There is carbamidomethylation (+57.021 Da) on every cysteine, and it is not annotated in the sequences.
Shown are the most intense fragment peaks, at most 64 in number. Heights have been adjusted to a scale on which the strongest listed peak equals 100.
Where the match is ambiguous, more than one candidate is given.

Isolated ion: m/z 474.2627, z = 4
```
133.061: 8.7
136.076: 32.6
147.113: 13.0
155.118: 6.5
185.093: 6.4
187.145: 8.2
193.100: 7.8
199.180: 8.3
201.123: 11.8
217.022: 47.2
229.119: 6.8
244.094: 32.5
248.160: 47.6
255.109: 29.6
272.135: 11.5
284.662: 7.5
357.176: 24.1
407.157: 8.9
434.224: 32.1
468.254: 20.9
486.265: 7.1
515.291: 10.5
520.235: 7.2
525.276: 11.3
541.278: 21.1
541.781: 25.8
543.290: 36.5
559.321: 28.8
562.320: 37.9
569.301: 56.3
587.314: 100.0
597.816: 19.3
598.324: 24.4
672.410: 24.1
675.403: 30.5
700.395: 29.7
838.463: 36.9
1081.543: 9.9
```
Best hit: DRLTTILDQYIKGETK
Certainty: 99%
Modifications: none | Elemental formula: C83H140N22O28 | Share of listed intensity explained: 76% | Cleavages seen: 11 of 15 | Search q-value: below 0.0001 | Taxon: Streptococcus mutans | Order not fixed by the main ion series: D1-R2, L3-T4, D8-Q9, G13-E14
Peak assignments: 136.076 (immonium Y) | 147.113 (y1) | 201.123 (internal LD-CO) | 229.119 (internal LD) | 244.094 (internal DQ) | 248.160 (y2) | 255.109 (b2-NH3) | 272.135 (b2) | 357.176 (internal LDQ) | 407.157 (internal DQY) | 434.224 (y4) | 468.254 (b4-H2O) | 486.265 (b4) | 541.278 (y9++) | 541.781 (y9++ 13C) | 559.321 (a5) | 562.320 (y5) | 569.301 (b5-H2O) | 587.314 (b5) | 597.816 (y10++) | 675.403 (y6) | 700.395 (b6) | 838.463 (y7) | 1081.543 (y9)

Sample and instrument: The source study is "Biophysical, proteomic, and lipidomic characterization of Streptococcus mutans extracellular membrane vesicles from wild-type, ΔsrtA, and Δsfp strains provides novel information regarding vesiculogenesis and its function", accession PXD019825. This one is from Streptococcus mutans serotype C. Proteolysis: trypsin. Instrument = Q Exactive HF.